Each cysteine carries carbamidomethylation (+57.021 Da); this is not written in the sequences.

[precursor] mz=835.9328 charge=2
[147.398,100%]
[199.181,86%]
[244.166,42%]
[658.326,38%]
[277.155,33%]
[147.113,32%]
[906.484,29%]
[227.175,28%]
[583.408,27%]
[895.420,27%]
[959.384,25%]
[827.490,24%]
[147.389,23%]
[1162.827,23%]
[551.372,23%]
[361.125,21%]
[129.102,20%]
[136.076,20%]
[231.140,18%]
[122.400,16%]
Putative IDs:
1. IIEPM[+15.9949]DEDELLLPK | 98%
Modifications: oxidation on M5
Monoisotopic mass: 1669.8484 Da
Precursor mass error: +1.6 ppm
Matched intensity: 41%
Species: Trichoplusia ni
Neutral mass: 1669.851 Da
Residues the ladder does not order: P4-E7, D8-L12
Ion assignments:
| m/z | ion |
|---|---|
| 199.18 | a_2+ |
| 244.17 | y_2+ |
| 658.33 | y_11++ |
| 147.11 | y_1+ |
| 227.18 | b_2+ |
| 827.49 | y_7+ |
| 129.10 | y_1-H2O+ |

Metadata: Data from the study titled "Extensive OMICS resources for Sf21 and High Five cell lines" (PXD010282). Species listed for the study: Spodoptera frugiperda and Trichoplusia ni. The sample: strain: High Five; material: cells; extract: tryptic peptides, high pH reversed-phase prefractionated; method: MaxQuant Andromeda peak list, HCD FTMS. Enzyme: trypsin. The software merged each recognised isotope cluster into one peak at charge 1.